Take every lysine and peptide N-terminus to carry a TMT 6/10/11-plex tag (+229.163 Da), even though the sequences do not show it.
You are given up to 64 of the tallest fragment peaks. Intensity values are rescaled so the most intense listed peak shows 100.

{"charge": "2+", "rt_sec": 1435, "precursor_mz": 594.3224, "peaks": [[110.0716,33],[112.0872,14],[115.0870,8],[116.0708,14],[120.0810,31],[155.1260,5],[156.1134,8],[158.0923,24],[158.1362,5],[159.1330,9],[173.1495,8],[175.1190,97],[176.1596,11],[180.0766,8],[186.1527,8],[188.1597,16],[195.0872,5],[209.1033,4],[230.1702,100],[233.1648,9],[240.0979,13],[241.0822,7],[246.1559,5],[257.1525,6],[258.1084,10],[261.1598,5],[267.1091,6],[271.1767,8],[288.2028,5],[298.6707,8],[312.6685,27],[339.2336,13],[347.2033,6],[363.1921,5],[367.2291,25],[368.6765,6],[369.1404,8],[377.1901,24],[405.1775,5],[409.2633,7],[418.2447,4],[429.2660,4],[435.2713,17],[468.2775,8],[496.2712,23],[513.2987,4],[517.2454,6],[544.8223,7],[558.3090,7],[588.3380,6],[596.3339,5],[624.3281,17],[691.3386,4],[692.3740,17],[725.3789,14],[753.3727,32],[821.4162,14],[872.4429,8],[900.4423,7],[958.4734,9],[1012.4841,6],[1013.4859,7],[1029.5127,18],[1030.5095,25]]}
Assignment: HEQEFLR (prob. 98%)
Calculated monoisotopic mass: 1186.6298 Da
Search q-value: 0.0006
Measured neutral mass: 1186.630 Da
Specificity: one end was not made by the enzyme
Order not fixed by the main ion series: none
Explained peaks:
| m/z | ion |
|---|---|
| 230.1702 | intact tag |
| 175.1190 | y1 |
| 110.0716 | H immonium |
| 753.3727 | b4 |
| 120.0810 | F immonium |
| 367.2291 | b1 |
| 158.0923 | y1-NH3 |
| 377.1901 | b4²⁺ |
| 496.2712 | b2 |
| 624.3281 | b3 |
| 692.3740 | y5 |
| 435.2713 | y3 |
| 821.4162 | y6 |
| 112.0872 | R-NH3 immonium |
| 725.3789 | a4 |
| 240.0979 | internal EQ-H2O |
| 339.2336 | a1 |
| 258.1084 | internal EQ |
| 233.1648 | internal FL-CO |
| 872.4429 | a5 |
| 468.2775 | a2 |
| 271.1767 | y2-NH3 |
| 900.4423 | b5 |
| 368.6765 | b4-NH3²⁺ |
| 405.1775 | internal QEF |
| 261.1598 | internal FL |
| 288.2028 | y2 |
| 596.3339 | a3 |
| 418.2447 | y3-NH3 |

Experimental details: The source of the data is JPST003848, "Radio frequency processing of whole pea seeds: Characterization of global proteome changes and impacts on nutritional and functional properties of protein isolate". This one is from Lathyrus oleraceus subsp. oleraceus. Recorded for this sample: material: seed protein isolate. Proteins were proteolysed with trypsin. Acquisition: HCD on Q Exactive.